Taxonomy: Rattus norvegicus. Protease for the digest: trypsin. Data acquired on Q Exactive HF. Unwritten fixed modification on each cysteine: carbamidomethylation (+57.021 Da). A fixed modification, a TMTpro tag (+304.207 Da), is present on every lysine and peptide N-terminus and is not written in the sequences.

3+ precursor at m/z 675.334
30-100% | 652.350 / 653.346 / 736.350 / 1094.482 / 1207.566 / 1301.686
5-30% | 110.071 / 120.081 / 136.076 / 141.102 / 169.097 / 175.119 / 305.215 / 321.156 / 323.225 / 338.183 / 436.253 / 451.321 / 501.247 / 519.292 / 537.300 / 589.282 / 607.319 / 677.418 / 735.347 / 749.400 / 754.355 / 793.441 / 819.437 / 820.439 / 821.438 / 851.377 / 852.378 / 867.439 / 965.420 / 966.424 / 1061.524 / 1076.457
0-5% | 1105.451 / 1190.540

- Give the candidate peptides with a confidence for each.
  MTNPAIQNDFSYYR
Confidence in the match: 0.99

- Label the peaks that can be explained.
  120.081: imm F; 136.076: imm Y; 175.119: y1; 305.215: whole tag; 321.156: y2-NH3; 338.183: y2; 436.253: b1; 501.247: y3; 519.292: b2-H2O; 537.300: b2; 735.347: y5; 819.437: b5

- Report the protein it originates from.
  Fam49b protein (Cyrib, B2GUZ9), residues 147 to 160.

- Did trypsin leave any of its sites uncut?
  Missed sites: 0.

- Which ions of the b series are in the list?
  b1, b2 and b5.

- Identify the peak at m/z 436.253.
  m/z 436.253 represents b1, namely the first residue (M), charge 1+.